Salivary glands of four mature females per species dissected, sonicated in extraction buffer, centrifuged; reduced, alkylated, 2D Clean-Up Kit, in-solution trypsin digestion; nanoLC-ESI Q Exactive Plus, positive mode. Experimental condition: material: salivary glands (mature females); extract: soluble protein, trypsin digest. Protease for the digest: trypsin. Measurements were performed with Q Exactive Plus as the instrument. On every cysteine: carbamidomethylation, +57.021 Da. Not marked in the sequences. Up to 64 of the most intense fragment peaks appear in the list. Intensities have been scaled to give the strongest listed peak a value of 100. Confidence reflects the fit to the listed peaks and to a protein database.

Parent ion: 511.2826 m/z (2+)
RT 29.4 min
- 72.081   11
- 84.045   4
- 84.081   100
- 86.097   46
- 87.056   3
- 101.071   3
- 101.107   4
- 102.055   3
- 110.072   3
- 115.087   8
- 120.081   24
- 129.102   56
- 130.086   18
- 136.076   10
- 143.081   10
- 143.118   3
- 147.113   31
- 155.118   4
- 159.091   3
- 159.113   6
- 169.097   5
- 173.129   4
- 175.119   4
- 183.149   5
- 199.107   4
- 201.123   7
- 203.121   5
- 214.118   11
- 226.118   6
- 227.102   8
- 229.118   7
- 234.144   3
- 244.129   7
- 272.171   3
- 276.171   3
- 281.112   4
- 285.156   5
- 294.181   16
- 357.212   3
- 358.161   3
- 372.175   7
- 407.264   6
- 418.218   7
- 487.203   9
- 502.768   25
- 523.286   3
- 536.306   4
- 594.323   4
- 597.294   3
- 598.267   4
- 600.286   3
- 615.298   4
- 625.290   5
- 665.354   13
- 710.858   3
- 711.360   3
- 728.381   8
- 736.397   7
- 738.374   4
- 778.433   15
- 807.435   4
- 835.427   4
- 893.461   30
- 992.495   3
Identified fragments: 84.08 = immonium K-NH3 | 129.10 = y1-H2O | 86.10 = immonium L/I | 147.11 = y1 | 893.46 = y7 | 502.77 = prec-NH3²⁺ | 120.08 = immonium F | 130.09 = y1-NH3 | 294.18 = y2 | 778.43 = y6 | 665.35 = y5 | 487.20 = DIEE internal | 728.38 = b6 | 227.10 = b2-NH3 | 201.12 = DI-CO internal | 229.12 = DI internal | 372.18 = IEE internal | 244.13 = b2 | 226.12 = b2-H2O | 407.26 = y3 | 84.05 = immonium E-H2O | 101.11 = a1 | 615.30 = b5 | 536.31 = y4 | 598.27 = b5-NH3 | 102.06 = immonium E | 357.21 = b3 | 358.16 = DIE internal | 711.36 = b6-NH3 | 276.17 = y2-H2O
Rank 1: KDIEELFK - moderate, 70% / something else - very weak, 30%
Observed mass: 1020.551 Da